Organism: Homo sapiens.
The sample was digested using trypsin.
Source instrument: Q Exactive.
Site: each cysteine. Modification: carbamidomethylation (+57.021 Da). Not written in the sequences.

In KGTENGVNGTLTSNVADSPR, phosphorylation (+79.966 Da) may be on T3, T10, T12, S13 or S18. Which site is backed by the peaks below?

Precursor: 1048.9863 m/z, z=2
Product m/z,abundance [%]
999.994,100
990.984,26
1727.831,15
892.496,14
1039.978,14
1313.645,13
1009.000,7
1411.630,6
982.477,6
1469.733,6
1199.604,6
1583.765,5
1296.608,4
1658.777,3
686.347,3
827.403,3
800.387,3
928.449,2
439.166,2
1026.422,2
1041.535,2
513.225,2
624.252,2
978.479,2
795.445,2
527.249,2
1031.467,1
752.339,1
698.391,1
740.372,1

S18 carries the modification: KGTENGVNGTLTSNVADS[+79.9663]PR. S18, not S13, is consistent with y3 at 439.166 and b17 at 1658.777. S18 fits y3 at 439.166 and b17 at 1658.777; the alternative, T12, fails to. Compatible with y3 at 439.166, y9 at 1026.422 and b17 at 1658.777: S18. Not compatible: T10.

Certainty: 99%
Matched peaks: 999.994 precursor-H3PO4^2; 1727.831 b18-H3PO4; 1039.978 precursor-H2O^2; 1313.645 y13-H3PO4; 1411.630 y13; 1469.733 y15-H3PO4; 1199.604 y12-H3PO4; 1583.765 y16-H3PO4; 1658.777 b17; 686.347 b7; 827.403 y8-H3PO4; 800.387 b8; 928.449 y9-H3PO4; 439.166 y3; 1026.422 y9; 1041.535 y10-H3PO4; 513.225 b5-NH3; 527.249 y5-H3PO4; 740.372 y7-H3PO4